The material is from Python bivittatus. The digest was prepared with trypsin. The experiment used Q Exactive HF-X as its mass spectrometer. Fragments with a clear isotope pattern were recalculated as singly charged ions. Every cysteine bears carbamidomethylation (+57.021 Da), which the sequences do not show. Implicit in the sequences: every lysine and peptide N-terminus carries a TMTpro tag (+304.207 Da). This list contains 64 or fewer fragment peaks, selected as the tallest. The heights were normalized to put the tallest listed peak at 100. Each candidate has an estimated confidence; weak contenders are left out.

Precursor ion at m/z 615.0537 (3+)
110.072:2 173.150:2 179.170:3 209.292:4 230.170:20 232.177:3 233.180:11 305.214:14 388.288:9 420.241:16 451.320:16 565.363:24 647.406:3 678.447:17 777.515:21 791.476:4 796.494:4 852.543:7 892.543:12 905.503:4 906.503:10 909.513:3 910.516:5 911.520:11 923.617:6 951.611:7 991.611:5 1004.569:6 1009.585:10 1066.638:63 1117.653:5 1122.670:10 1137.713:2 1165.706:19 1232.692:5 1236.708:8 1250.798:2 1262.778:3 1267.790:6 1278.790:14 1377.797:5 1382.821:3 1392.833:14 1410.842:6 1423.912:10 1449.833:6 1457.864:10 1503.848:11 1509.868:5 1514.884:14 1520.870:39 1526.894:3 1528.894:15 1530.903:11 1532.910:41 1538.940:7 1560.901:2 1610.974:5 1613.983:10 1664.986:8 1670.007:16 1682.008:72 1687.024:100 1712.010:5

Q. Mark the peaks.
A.
451.320,y1
565.363,y2
678.447,y3
777.515,y4
892.543,y5
991.611,y6
1423.912,y7
420.241,b1
852.543,b2
951.611,b3
1066.638,b4
1165.706,b5
1278.790,b6
1392.833,b7
923.617,a3
1137.713,a5
1250.798,a6
647.406,KVD internal
305.214,whole tag

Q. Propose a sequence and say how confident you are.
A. DKVDVLNK
Match confidence: firm, 99%
Other possibilities: none close

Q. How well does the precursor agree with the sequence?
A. The calculated m/z is 615.0538, so the error is -0.2 ppm.

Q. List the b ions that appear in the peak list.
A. b1, b2, b3, b4, b5, b6 and b7.

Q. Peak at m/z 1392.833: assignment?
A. That peak, m/z 1392.833, is b7: the first 7 residues (DKVDVLN), charge 1+.

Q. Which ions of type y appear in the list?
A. y1, y2, y3, y4, y5, y6 and y7.